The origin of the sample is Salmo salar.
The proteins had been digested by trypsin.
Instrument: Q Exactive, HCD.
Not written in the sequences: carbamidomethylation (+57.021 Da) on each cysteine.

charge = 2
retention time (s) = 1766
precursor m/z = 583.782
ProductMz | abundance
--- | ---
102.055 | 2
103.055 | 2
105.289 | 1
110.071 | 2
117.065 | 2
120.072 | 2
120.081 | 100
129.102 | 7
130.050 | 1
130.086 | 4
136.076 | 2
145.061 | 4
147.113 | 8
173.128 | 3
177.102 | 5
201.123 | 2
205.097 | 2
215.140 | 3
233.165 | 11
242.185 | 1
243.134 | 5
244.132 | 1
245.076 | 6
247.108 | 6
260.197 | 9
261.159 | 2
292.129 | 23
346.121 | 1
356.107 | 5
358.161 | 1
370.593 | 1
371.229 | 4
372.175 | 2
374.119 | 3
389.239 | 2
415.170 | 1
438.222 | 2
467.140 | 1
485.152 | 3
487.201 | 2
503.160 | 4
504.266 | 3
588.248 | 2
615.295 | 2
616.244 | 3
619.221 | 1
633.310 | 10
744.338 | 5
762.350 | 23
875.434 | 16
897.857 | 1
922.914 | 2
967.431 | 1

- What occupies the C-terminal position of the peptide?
  Residue: lysine (K).

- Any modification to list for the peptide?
  No reportable modification.

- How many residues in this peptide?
  It has 10 residues.

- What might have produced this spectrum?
  SGFIEEDELK
Certainty: 99%

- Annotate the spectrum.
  [(102.055, "immonium E"), (117.065, "a_2"), (120.081, "immonium F"), (129.102, "y_1-H2O"), (130.086, "y_1-NH3"), (145.061, "b_2"), (147.113, "y_1"), (177.102, "int. GF-CO"), (205.097, "int. GF"), (215.140, "int. IE-CO"), (233.165, "int. FI-CO"), (242.185, "y_2-H2O"), (243.134, "int. IE"), (245.076, "int. ED"), (260.197, "y_2"), (261.159, "int. FI"), (292.129, "b_3"), (356.107, "int. EED-H2O"), (358.161, "int. DEL"), (371.229, "y_3-H2O"), (372.175, "int. IEE"), (374.119, "int. EED"), (389.239, "y_3"), (438.222, "y_7(2+)"), (487.201, "int. IEED"), (503.160, "int. EEDE"), (504.266, "y_4"), (615.295, "y_5-H2O"), (633.310, "y_5"), (744.338, "y_6-H2O"), (762.350, "y_6"), (875.434, "y_7")]

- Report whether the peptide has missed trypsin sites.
  No missed sites.

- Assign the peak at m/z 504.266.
  The ion at m/z 504.266 is y_4, corresponding to the last 4 residues (DELK), charge 1+.

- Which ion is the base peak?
  m/z 120.081, ion immonium F, the immonium ion of phenylalanine.